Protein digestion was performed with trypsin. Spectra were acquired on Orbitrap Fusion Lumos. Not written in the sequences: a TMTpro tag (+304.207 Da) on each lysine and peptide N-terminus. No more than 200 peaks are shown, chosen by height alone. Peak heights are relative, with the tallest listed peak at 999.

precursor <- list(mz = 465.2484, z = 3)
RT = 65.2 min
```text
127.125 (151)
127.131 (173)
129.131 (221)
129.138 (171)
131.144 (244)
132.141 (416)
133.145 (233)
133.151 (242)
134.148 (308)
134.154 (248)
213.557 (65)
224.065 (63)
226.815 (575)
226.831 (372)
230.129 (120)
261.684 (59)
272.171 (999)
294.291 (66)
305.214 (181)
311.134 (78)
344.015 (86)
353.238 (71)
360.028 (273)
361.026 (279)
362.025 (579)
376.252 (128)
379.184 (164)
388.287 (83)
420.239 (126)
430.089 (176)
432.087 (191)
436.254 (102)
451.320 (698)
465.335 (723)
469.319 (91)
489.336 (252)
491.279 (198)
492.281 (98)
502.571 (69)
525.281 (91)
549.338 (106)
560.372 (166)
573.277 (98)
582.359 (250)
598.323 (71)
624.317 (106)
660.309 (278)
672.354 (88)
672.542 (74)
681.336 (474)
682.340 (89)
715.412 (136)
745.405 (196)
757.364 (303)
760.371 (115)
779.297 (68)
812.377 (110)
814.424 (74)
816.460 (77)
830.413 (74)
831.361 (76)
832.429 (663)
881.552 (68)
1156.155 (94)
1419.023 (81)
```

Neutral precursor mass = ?
By the relation M = (m/z − 1.00728) × 3, M is 1392.723 Da.

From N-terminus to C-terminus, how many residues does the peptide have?
Residues: 7.

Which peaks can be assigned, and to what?
| m/z | ion |
|---|---|
| 451.320 | y1 +K |
| 582.359 | y2 +M |
| 436.254 | b1 +M |
| 624.317 | b3 +MG |
| 681.336 | b4 +G |
| 812.377 | b5 +M |
| 305.214 | cleaved tag |
| 127.125 | reporter ion |
| 127.131 | reporter ion |
| 129.131 | reporter ion |
| 129.138 | reporter ion |
| 131.144 | reporter ion |
| 132.141 | reporter ion |
| 133.145 | reporter ion |
| 133.151 | reporter ion |
| 134.148 | reporter ion |
| 134.154 | reporter ion |
| 682.340 | b4 M+1 |

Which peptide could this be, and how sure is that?
#1 MMGGMMK - 0.95

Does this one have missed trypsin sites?
No, none.

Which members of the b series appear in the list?
b1, b3, b4 and b5.

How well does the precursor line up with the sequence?
The computed m/z is 465.2488; the error is therefore -0.9 ppm.

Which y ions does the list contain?
y1 and y2.